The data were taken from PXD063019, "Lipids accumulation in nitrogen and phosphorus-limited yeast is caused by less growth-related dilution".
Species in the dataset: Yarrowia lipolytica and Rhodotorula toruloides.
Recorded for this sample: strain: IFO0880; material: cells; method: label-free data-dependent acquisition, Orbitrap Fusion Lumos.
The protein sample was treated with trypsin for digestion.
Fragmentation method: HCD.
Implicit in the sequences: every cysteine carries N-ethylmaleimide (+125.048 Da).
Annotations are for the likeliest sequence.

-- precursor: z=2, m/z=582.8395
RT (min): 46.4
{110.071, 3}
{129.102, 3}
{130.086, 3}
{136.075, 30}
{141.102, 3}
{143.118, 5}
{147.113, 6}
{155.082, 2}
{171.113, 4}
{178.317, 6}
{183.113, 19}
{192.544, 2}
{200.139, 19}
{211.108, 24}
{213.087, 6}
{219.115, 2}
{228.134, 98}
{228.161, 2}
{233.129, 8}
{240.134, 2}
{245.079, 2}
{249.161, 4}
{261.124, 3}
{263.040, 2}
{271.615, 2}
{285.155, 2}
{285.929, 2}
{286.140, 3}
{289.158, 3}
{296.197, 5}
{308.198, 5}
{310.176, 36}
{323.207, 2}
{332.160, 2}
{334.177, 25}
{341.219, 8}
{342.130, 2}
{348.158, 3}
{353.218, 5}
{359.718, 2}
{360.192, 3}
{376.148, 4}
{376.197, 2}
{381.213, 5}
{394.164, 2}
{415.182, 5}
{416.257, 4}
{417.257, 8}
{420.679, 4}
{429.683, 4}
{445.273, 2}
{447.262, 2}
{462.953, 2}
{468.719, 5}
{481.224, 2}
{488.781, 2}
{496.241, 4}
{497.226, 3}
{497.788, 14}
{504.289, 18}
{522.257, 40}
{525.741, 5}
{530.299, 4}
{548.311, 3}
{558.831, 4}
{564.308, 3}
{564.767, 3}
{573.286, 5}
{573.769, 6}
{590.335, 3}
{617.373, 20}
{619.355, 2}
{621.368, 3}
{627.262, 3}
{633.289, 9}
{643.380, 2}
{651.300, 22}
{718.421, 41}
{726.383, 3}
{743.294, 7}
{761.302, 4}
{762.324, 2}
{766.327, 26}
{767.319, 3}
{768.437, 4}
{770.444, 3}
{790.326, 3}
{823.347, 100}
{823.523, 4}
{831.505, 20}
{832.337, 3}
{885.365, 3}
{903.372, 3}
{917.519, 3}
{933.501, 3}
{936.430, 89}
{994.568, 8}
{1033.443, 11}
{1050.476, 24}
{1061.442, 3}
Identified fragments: 147.113 = y1 +K; 417.257 = y4 +GGR; 504.289 = y5 +S; 617.373 = y6 +L; 718.421 = y7 +T; 359.718 = y7++; 831.505 = y8 +L; 416.257 = y8++; 994.568 = y9 +Y; 497.788 = y9++; 171.113 = b2 +GL; 334.177 = b3 +Y; 447.262 = b4 +L; 548.311 = b5 +T; 129.102 = y1-H2O; 130.086 = y1-NH3; 488.781 = y9-H2O++; 530.299 = b5-H2O; 643.380 = b6-H2O; 143.118 = a2; 136.075 = Y immonium
Peptide matches:
1) GLYLTLSGGRK 50%
2) GIYLTLSGGRK 50%
The sequence fits with Ile and with Leu.
Measured neutral mass: 1163.664 Da
Likely also present: LNLGDEPDYK, charge 2, m/z 582.28; its peaks: 228.134 = b2; 310.176 = y2; 341.219 = b3; 522.257 = y4; 651.300 = y5; 766.327 = y6; 823.347 = y7; 936.430 = y8; 1050.476 = y9